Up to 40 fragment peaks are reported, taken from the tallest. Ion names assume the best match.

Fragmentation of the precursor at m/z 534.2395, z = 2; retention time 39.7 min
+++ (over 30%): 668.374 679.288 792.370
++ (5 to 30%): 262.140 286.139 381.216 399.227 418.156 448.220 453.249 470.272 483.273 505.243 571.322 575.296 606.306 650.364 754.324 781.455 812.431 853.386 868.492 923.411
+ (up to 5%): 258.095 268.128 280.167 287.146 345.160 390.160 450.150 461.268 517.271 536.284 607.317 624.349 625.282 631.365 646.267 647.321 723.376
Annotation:
mz,ion
262.140,y2
448.220,y3
505.243,y4
679.288,y5
792.370,y6
923.411,y7
345.160,internal-IC[+71.0371]G
418.156,internal-C[+71.0371]GW
First choice: GSMIC[+71.0371]GWDK
Confidence in the match: 0.99
Mods: propionamide on C5 | Formula: C45H70N12O14S2 | Share of listed intensity explained: 37% | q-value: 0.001 | Organism: Homo sapiens

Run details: The biological source of the sample is Homo sapiens. Recorded for this sample: material: cerebral cortex; clinical group: Alzheimer disease; extract: sarkosyl-insoluble fraction. Enzyme: trypsin. Spectra from timsTOF Pro.